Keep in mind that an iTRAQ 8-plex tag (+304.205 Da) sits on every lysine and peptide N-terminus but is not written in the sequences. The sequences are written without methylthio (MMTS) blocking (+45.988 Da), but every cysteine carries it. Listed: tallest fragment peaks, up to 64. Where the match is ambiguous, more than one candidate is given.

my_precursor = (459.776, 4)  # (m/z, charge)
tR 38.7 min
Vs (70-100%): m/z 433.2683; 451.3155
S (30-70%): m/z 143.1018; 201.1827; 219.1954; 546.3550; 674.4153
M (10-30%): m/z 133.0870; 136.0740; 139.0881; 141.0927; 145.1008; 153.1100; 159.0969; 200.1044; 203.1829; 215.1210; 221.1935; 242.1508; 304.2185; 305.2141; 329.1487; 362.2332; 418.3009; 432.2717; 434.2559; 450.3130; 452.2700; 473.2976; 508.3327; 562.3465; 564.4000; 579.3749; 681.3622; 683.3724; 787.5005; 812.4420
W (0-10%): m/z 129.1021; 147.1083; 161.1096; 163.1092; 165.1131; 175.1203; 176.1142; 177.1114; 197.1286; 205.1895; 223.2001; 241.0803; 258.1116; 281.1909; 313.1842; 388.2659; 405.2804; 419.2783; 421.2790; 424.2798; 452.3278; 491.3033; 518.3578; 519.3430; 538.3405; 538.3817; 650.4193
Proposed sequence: QLQLAQEAAQK (0.99)
Molecular formula: C66[13C]14H138N22[15N]2O24; Monoisotopic mass: 1835.0726 Da; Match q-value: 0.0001; Source protein: Plectin (PLEC, Q15149); Protein's organism: Homo sapiens; Neutral mass: 1835.075 Da; Residues the ladder does not order: A5-A8
Peak labels: {"305.2141": "intact tag", "313.1842": "internal QLA", "405.2804": "a1+", "433.2683": "b1+", "451.3155": "y1+", "518.3578": "a2+", "546.3550": "b2+", "562.3465": "y2-NH3+", "579.3749": "y2+", "650.4193": "y3+", "674.4153": "b3+", "787.5005": "b4+"}

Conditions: Sample species: Homo sapiens. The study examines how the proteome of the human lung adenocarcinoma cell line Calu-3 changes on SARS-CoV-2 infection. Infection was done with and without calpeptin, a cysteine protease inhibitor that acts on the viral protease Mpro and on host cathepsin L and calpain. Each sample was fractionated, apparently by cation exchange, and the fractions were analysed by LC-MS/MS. Sample details: strain: Calu-3; material: cells. The sample was digested using trypsin. Tandem mass spectra were obtained on TripleTOF 5600.